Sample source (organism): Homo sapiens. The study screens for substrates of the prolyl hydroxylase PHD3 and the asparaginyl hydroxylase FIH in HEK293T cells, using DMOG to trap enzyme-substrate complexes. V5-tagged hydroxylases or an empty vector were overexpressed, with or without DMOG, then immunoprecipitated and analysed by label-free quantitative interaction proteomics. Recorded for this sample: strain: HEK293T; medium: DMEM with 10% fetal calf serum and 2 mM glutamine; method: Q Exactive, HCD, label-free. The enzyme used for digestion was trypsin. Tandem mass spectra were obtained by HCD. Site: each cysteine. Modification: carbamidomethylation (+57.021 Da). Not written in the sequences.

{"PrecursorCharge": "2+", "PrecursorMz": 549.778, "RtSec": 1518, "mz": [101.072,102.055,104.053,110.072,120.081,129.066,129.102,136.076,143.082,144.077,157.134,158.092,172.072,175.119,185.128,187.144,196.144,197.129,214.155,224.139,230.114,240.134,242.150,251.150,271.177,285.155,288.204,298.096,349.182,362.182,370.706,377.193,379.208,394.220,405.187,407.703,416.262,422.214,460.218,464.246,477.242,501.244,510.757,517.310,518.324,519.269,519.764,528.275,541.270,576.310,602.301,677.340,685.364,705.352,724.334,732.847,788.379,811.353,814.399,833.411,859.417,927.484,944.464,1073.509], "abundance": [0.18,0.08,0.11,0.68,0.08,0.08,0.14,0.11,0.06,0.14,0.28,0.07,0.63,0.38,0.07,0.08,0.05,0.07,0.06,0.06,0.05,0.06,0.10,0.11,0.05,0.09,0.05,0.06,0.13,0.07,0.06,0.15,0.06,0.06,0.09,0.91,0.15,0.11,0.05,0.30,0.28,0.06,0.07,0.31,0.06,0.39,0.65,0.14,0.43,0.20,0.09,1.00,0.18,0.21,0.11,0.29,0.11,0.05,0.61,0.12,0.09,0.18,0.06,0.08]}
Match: [Carbamyl]-QLHCTGALR [very strong]
Molecular formula: C44H75N17O14S
Calculated mass: 1097.5400 Da
From protein: Prolyl hydroxylase EGLN3 (EGLN3, Q9H6Z9)
Protein positions: 49-57
Species: Homo sapiens
Residues whose order the peaks leave open: G6-A7
Assignments:
Q immonium 101.07
H immonium 110.07
int GA 129.07
a1 144.08
int AL-CO 157.13
y1-NH3 158.09
b1 172.07
y1 175.12
int AL 185.13
int TGA 230.11
int GAL 242.15
int LH 251.15
y2-NH3 271.18
b2 285.16
y2 288.20
int HC 298.10
a3 394.22
b3-NH3 405.19
y7^2 407.70
y4 416.26
b3 422.21
y8^2 464.25
y5 517.31
prec-NH3^2 541.27
y6 677.34
b7 811.35
y7 814.40
y8 927.48